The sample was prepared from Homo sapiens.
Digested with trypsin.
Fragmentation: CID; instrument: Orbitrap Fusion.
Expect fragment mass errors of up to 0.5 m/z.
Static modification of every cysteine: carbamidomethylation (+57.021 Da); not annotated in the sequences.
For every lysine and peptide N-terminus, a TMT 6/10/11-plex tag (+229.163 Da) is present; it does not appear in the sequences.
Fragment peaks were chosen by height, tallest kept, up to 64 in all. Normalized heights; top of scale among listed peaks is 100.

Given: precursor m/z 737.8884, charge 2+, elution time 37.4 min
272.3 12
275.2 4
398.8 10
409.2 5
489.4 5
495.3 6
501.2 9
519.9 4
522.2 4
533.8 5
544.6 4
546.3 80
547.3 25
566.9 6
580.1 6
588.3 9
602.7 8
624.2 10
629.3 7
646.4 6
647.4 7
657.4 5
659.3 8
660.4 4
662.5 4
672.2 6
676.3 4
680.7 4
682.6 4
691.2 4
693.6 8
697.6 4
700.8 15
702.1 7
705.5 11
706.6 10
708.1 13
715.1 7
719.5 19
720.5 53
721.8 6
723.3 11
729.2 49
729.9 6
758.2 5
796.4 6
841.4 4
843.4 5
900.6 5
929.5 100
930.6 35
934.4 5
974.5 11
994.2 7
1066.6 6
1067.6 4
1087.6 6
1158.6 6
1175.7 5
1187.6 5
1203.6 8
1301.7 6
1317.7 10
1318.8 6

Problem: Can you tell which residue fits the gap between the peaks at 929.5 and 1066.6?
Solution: The residue mass of histidine (H) is 137.1, which matches the gap of 137.1.

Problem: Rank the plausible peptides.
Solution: SAIQANDHHPR (prob. 99%)

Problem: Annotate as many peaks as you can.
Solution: 272.3 y2 | 409.2 y3 | 546.3 y4 | 974.5 y8 | 1087.6 y9 | 1158.6 y10 | 501.2 b3 | 629.3 b4 | 929.5 b7 | 1066.6 b8 | 1203.6 b9 | 796.4 b6-H2O | 1175.7 a9 | 729.2 p-H2O 2+ | 547.3 y4 isotope | 930.6 b7 isotope | 1067.6 b8 isotope

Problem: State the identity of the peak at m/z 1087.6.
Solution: The signal at m/z 1087.6 corresponds to y9, namely the last 9 residues (IQANDHHPR), charge 1+.

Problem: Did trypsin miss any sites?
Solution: There are none.

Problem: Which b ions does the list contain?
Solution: b3, b4, b7, b8 and b9.